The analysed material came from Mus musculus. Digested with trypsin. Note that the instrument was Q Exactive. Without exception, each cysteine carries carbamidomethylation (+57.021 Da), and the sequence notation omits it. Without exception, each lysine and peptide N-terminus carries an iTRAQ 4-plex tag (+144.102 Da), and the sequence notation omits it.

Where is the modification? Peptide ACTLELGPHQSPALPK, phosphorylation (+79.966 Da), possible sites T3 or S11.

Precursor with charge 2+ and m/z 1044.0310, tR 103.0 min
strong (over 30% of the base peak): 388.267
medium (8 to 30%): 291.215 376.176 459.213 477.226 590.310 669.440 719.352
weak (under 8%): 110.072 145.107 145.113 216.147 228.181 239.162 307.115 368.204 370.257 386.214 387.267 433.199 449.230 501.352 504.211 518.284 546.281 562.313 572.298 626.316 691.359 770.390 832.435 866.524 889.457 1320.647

The modification is placed on S11, which gives ACTLELGPHQS(+79.97)PALPK. S11 accounts for b3 at 477.226, b4 at 590.310 and b5 at 719.352, which T3 cannot do.

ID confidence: near certain, 99%
Identified fragments:
110.072	H immonium
216.147	b1
291.215	y1
370.257	y2-H2O
376.176	b2
388.267	y2
449.230	a3
459.213	b3-H2O
477.226	b3
501.352	y3
504.211	internal CTLE
562.313	a4
572.298	b4-H2O
590.310	b4
626.316	b10^2+
669.440	y5
691.359	a5
719.352	b5
832.435	b6
866.524	y7-H3PO4
889.457	b7
1320.647	b11-H3PO4